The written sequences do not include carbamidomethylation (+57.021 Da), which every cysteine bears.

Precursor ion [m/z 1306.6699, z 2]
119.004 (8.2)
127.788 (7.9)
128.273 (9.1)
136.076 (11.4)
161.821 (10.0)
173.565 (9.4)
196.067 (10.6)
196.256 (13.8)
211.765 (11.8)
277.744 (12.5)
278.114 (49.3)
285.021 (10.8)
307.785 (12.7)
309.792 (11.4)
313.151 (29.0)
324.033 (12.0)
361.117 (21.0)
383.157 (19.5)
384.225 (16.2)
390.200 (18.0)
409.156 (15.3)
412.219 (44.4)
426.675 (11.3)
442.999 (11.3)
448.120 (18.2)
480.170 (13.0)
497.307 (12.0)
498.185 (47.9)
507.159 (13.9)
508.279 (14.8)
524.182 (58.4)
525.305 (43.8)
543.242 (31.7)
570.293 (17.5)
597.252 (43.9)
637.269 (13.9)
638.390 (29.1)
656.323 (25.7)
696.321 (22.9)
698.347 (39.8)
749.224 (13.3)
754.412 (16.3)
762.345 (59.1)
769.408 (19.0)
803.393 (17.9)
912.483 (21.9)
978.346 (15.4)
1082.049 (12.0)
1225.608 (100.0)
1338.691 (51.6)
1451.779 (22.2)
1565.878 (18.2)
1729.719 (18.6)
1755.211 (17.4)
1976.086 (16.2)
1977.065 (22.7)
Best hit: YNMDIPTNVLILPTDSAAIFFEK (90%)
Mods: none | Chemical formula: C121H186N26O36S | Matched intensity: 48% | Backbone bonds with an ion: 10 of 22 | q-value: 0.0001 | Measured neutral mass: 2611.325 Da
Fragment assignments: 136.076 -> immonium Y, 278.114 -> b_2, 313.151 -> PTN internal, 361.117 -> NMD internal, 409.156 -> b_3, 412.219 -> PTNV internal, 507.159 -> b_4-17, 524.182 -> b_4, 525.305 -> PTNVL internal, 543.242 -> PTDSAA internal, 570.293 -> y_4, 637.269 -> b_5, 638.390 -> PTNVLI internal, 754.412 -> y_6, 912.483 -> y_8, 1225.608 -> y_11, 1338.691 -> y_12, 1451.779 -> y_13, 1976.086 -> y_18

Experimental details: Organism(s): Prevotella intermedia ATCC 25611 = DSM 20706. The sample: strain: ATCC 25611. Protease for the digest: trypsin. Measurements were performed with Orbitrap Fusion Lumos as the instrument.